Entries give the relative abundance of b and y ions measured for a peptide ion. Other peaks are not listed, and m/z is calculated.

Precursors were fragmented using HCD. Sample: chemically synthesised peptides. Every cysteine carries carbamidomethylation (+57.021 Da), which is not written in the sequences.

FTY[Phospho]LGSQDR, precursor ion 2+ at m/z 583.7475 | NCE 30
175.119  18 = y_1
249.123  23 = b_2
290.146  5 = y_2
418.204  5 = y_3
492.153  29 = b_3
505.237  17 = y_4
510.213  25 = y_8^2
562.258  100 = y_5
605.237  5 = b_4
675.342  75 = y_6
918.372  84 = y_7
1019.419  26 = y_8

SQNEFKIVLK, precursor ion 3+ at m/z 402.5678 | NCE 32
147.113  100 = y_1
216.098  60 = b_2
236.678  3 = y_4^2
260.197  78 = y_2
300.726  5 = y_5^2
330.141  6 = b_3
359.265  49 = y_3
374.260  18 = y_6^2
438.781  4 = y_7^2
459.183  7 = b_4
472.349  52 = y_4
495.803  19 = y_8^2
559.832  1 = y_9^2
600.444  23 = y_5
606.252  3 = b_5
734.347  2 = b_6
747.513  26 = y_6
847.431  5 = b_7
876.555  5 = y_7

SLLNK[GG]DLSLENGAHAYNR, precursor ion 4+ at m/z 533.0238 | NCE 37
175.119  29 = y_1
201.123  100 = b_2
289.162  12 = y_2
314.207  5 = b_3
330.664  36 = y_5^2
366.183  7 = y_6^2
394.694  17 = y_7^2
451.715  36 = y_8^2
452.225  65 = y_3
516.236  36 = y_9^2
523.262  98 = y_4
572.778  37 = y_10^2
616.294  51 = y_11^2
660.321  83 = y_5
670.388  6 = b_5
672.836  21 = y_12^2
681.352  5 = y_17^3
730.350  21 = y_13^2
731.358  24 = y_6
735.383  4 = b_13^2
785.415  11 = b_6
788.380  43 = y_7
902.423  57 = y_8
1031.465  42 = y_9
1144.549  11 = y_10
1231.581  10 = y_11
1344.666  5 = y_12

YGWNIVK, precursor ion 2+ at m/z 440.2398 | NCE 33
147.113  41 = y_1
221.092  19 = b_2
246.181  33 = y_2
359.265  17 = y_3
407.171  4 = b_3
473.308  37 = y_4
521.214  10 = b_4
634.298  5 = b_5
659.388  30 = y_5
716.409  100 = y_6

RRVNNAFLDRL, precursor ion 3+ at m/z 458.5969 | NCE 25
132.102  12 = y_1
263.664  3 = b_4^2
288.203  44 = y_2
320.686  9 = b_5^2
356.204  12 = b_6^2
403.230  15 = y_3
429.738  9 = b_7^2
486.280  15 = b_8^2
516.314  26 = y_4
543.794  100 = b_9^2
663.382  35 = y_5
734.420  9 = y_6

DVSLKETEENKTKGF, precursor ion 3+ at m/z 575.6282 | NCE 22
166.086  10 = y_1
215.103  20 = b_2
223.108  7 = y_2
302.135  6 = b_3
347.698  16 = y_6^2
351.203  2 = y_3
412.219  9 = y_7^2
452.250  4 = y_4
527.264  8 = y_9^2
543.314  8 = b_5
580.345  4 = y_5
591.786  7 = y_10^2
655.833  18 = y_11^2
672.356  4 = b_6
687.841  2 = b_12^2
694.388  3 = y_6
712.375  14 = y_12^2
751.888  14 = b_13^2
755.891  100 = y_13^2
780.399  11 = b_14^2
902.447  5 = b_8
1031.489  3 = b_9

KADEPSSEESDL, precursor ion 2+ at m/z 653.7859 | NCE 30
132.102  79 = y_1
200.139  5 = b_2
247.129  100 = y_2
315.166  16 = b_3
334.161  27 = y_3
422.688  5 = b_8^2
444.209  89 = b_4
463.203  9 = y_4
487.209  17 = b_9^2
530.725  10 = b_10^2
541.262  7 = b_5
588.239  6 = b_11^2
592.246  3 = y_5
628.294  37 = b_6
715.326  36 = b_7
844.368  92 = b_8
863.363  34 = y_8
973.411  80 = b_9
1060.443  48 = b_10
1175.470  95 = b_11

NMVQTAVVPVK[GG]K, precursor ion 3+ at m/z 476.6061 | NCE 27
147.113  5 = y_1
246.091  6 = b_2
293.190  36 = y_4^2
342.724  3 = y_5^2
345.159  6 = b_3
389.251  15 = y_2
473.218  2 = b_4
488.319  8 = y_3
574.265  5 = b_5
585.372  100 = y_4
645.302  16 = b_6
684.440  14 = y_5
744.371  17 = b_7
783.509  6 = y_6
854.546  1 = y_7
955.594  4 = y_8

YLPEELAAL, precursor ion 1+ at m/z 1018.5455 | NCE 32
132.102  4 = y_1
203.139  15 = y_2
274.176  6 = y_3
277.155  42 = b_2
374.207  9 = b_3
387.260  7 = y_4
503.250  22 = b_4
516.303  6 = y_5
632.293  100 = b_5
742.398  99 = y_7
745.377  40 = b_6
816.414  37 = b_7
855.482  6 = y_8
887.451  19 = b_8

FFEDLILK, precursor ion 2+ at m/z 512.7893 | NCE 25
147.113  6 = y_1
260.197  7 = y_2
295.144  26 = b_2
373.281  2 = y_3
424.187  3 = b_3
439.255  7 = y_7^2
486.365  4 = y_4
539.214  1 = b_4
601.392  12 = y_5
652.298  2 = b_5
730.435  100 = y_6
765.382  2 = b_6
877.503  38 = y_7

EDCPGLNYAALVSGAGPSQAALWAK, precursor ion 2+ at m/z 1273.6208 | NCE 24
218.150  7 = y_2
404.229  23 = y_3
517.313  7 = y_4
672.266  14 = b_6
786.309  5 = b_7
949.372  7 = b_8
971.531  17 = y_9
1020.409  18 = b_9
1028.552  51 = y_10
1071.571  71 = y_22^2
1091.446  21 = b_10
1099.589  13 = y_11
1151.586  18 = y_23^2
1156.611  39 = y_12
1204.530  25 = b_11
1243.643  100 = y_13
1303.599  34 = b_12
1342.711  50 = y_14
1390.631  13 = b_13
1455.795  32 = y_15
1518.689  15 = b_15
1526.833  24 = y_16
1597.870  24 = y_17
1874.976  7 = y_19

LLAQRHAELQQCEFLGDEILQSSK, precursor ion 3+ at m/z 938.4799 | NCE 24
321.177  25 = y_3
449.235  17 = y_4
460.259  17 = b_8^2
516.801  8 = b_9^2
562.320  17 = y_5
580.830  33 = b_10^2
644.860  50 = b_11^2
724.875  25 = b_12^2
789.396  58 = b_13^2
804.446  17 = y_7
862.930  83 = b_14^2
891.422  8 = y_15^2
919.473  100 = y_8
947.964  25 = y_16^2
976.495  100 = y_9
1005.497  8 = b_17^2
1032.595  17 = b_9
1070.018  17 = b_18^2
1089.579  42 = y_10
1126.560  17 = b_19^2
1160.653  17 = b_10
1183.102  17 = b_20^2
1236.647  33 = y_11
1247.131  17 = b_21^2
1365.690  17 = y_12
1525.720  17 = y_13

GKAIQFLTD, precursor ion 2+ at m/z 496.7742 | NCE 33
134.045  31 = y_1
186.124  21 = b_2
235.092  100 = y_2
249.655  4 = b_5^2
257.161  10 = b_3
348.177  4 = y_3
370.245  15 = b_4
430.255  3 = b_8^2
495.245  1 = y_4
498.303  18 = b_5
623.304  1 = y_5
645.372  42 = b_6
758.456  18 = b_7
859.504  3 = b_8

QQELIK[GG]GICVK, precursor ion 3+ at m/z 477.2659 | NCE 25
147.113  6 = y_1
246.181  5 = y_2
257.124  4 = b_2
386.167  5 = b_3
406.212  16 = y_3
409.731  77 = y_6^2
427.740  2 = b_6^2
466.273  23 = y_7^2
499.251  17 = b_4
519.296  12 = y_4
522.815  4 = y_8^2
576.317  100 = y_5
587.337  3 = y_9^2
612.335  14 = b_5
642.342  2 = b_10^2
651.366  1 = y_10^2
818.455  20 = y_6
931.539  2 = y_7